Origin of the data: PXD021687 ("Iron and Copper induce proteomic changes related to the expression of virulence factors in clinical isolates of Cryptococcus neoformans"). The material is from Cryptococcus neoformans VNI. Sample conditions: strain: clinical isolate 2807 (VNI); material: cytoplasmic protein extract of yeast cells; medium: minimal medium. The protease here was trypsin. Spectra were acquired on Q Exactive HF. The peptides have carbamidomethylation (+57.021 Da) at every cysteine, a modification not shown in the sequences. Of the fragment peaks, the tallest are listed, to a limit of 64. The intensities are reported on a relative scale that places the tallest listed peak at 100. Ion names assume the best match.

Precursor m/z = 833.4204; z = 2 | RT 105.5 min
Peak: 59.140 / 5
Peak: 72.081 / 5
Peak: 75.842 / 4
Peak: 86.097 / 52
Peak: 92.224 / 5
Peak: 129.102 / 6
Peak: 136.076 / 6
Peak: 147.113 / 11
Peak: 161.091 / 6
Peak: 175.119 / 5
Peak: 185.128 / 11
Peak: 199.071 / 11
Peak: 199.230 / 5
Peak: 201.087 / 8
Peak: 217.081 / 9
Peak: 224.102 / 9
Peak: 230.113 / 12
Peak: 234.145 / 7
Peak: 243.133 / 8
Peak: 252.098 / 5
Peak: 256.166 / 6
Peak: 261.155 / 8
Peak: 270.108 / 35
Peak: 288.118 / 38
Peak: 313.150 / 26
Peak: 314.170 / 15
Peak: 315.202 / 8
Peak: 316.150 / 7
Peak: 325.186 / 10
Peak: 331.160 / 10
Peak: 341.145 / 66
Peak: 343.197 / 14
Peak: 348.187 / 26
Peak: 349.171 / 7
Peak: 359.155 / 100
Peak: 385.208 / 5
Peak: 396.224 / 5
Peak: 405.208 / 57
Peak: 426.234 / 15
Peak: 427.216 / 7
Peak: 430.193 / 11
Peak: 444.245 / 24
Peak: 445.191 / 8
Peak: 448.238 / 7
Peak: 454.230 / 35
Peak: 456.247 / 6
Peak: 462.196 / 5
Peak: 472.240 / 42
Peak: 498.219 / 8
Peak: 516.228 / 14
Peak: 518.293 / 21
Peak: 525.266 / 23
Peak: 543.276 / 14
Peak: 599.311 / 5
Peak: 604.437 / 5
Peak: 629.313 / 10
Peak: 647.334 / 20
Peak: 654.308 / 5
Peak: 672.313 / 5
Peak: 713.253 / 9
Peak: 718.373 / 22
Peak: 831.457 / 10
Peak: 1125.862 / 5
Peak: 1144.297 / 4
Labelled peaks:
y1 +K: 147.113
y2 +N: 261.155
y3 +S: 348.187
y4 +G: 405.208
y5 +I: 518.293
y6 +E: 647.334
y7 +A: 718.373
y8 +I: 831.457
b2 +ES: 217.081
b3 +A: 288.118
b4 +A: 359.155
b5 +I: 472.240
b6 +A: 543.276
b7 +E: 672.313
y1-H2O: 129.102
y3-NH3: 331.160
b2-H2O: 199.071
b3-H2O: 270.108
b4-H2O: 341.145
b5-H2O: 454.230
b6-H2O: 525.266
b7-H2O: 654.308
a5: 444.245
internal AI: 185.128
internal AE: 201.087
internal SAA: 230.113
internal EI: 243.133
internal AAI: 256.166
internal IAE: 314.170
internal SAAI: 343.197
internal AIAE: 385.208
Imm-L/I: 86.097
Imm-Y: 136.076
Potential peptides:
1) ESAAIAEYIAEIGSNK	0.99
Modified residues: none | Chemical formula: C72H116N18O27 | Monoisotopic mass: 1664.8257 Da | Mass error: +0.3 ppm | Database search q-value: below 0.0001 | Protein's organism: Cryptococcus neoformans | Order not fixed by the main ion series: E1-S2